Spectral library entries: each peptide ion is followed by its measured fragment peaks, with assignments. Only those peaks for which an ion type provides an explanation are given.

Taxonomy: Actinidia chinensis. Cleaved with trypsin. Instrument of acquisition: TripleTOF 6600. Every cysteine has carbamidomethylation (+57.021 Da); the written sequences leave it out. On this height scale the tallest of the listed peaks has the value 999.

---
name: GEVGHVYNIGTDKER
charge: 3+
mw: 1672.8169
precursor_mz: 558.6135
mass_to_charge: [187.072, 496.591, 547.277, 548.280, 552.617, 552.944, 579.291, 597.808, 648.333, 705.352, 742.346, 744.386, 818.434, 856.392, 969.478, 1095.535, 1331.672, 1388.698, 1673.829]
abundance: [26, 26, 16, 18, 21, 16, 21, 23, 16, 84, 16, 21, 12, 30, 15, 13, 15, 48, 999]
ann: ["b2+", "y13+++", "y4+", "y9++", "precursor-H2O+++", "precursor-NH3+++", "b6+", "y10++", "y5+", "y6+", "b7+", "y13++", "y7+", "b8+", "b9+", "y9+", "y11+", "y12+", "precursor+"]
How sure: 0.99

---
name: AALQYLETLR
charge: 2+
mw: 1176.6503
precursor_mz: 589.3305
mass_to_charge: [136.078, 175.121, 256.164, 384.227, 389.256, 452.745, 461.756, 518.291, 631.375, 660.372, 794.442, 904.488, 905.479, 922.500, 1035.583]
abundance: [89, 107, 161, 125, 89, 54, 54, 161, 251, 54, 999, 92, 38, 466, 89]
ann: ["imm(Y)", "y1+", "b3+", "b4+", "y3+", "y7-H2O++", "y7++", "y4+", "y5+", "b6+", "y6+", "y7-H2O+", "y7-NH3+", "y7+", "y8+"]
How sure: 0.99

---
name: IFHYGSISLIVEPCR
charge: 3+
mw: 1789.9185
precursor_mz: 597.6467
mass_to_charge: [120.082, 136.077, 175.122, 201.123, 229.117, 330.657, 387.207, 398.219, 415.179, 432.203, 500.772, 543.231, 561.243, 660.312, 687.327, 705.340, 755.378, 773.394, 800.413, 818.410, 886.482, 887.440, 905.452, 973.514, 1000.530, 1018.534, 1131.619, 1230.688, 1359.742]
abundance: [12, 24, 17, 34, 22, 14, 22, 12, 17, 368, 26, 34, 356, 999, 18, 38, 24, 217, 27, 38, 22, 248, 156, 14, 237, 280, 215, 36, 15]
ann: ["imm(F)", "imm(Y)", "y1+", "int SI", "int VE", "y5++", "y6++", "b3+", "y3-NH3+", "y3+", "b9-H2O++", "y4-H2O+", "y4+", "y5+", "b6-H2O+", "b6+", "y6-H2O+", "y6+", "b7-H2O+", "b7+", "y7+", "b8-H2O+", "b8+", "y8+", "b9-H2O+", "b9+", "b10+", "b11+", "b12+"]
How sure: 0.99

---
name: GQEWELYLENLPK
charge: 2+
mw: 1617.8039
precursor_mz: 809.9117
mass_to_charge: [136.076, 186.086, 244.166, 357.247, 501.216, 713.422, 876.476, 1118.605, 1304.694, 1416.719]
abundance: [375, 375, 999, 250, 749, 500, 500, 375, 250, 250]
ann: ["imm(Y)", "b2+", "y2+", "y3+", "b4+", "y6+", "y7+", "y9+", "y10+", "y11-NH3+"]
How sure: 0.99

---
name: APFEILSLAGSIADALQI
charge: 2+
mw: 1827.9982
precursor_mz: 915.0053
mass_to_charge: [242.150, 243.137, 260.160, 277.117, 374.170, 445.203, 487.253, 558.290, 600.340, 671.375, 740.402, 758.404, 871.502, 924.518, 942.522, 958.527, 981.535, 999.539, 1068.570, 1086.599, 1141.618, 1181.639, 1199.648, 1367.740, 1385.753, 1438.755, 1456.779]
abundance: [619, 554, 999, 138, 275, 550, 481, 539, 550, 829, 481, 330, 485, 344, 554, 138, 138, 243, 898, 550, 138, 344, 275, 138, 23, 412, 344]
ann: ["y2-H2O+", "y2-NH3+", "y2+", "int FE", "int PFE", "b4+", "int PFEI", "b5+", "int PFEIL", "b6+", "b7-H2O+", "b7+", "b8+", "b9-H2O+", "b9+", "y10+", "b10-H2O+", "b10+", "b11-H2O+", "b11+", "y12-NH3+", "b12-H2O+", "b12+", "b14-H2O+", "b14+", "b15-H2O+", "b15+"]
How sure: 0.99

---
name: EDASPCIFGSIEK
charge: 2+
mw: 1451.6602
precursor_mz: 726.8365
mass_to_charge: [185.091, 245.078, 258.091, 258.148, 276.152, 298.102, 316.115, 371.172, 375.153, 385.134, 403.147, 525.769, 533.295, 569.289, 642.221, 660.225, 680.363, 717.834, 793.447, 953.476, 1032.533, 1050.529, 1137.561, 1159.515, 1208.591]
abundance: [16, 62, 33, 32, 24, 82, 73, 32, 24, 105, 81, 233, 121, 49, 40, 24, 280, 57, 105, 81, 24, 999, 122, 16, 56]
ann: ["int SP", "b2+", "int PC", "y2-H2O+", "y2+", "b3-H2O+", "b3+", "int PCI", "a4+", "b4-H2O+", "b4+", "y9++", "y5+", "y10++", "b6-H2O+", "b6+", "y6+", "precursor-H2O++", "y7+", "y8+", "y9-H2O+", "y9+", "y10+", "b11-H2O+", "y11+"]
How sure: 0.99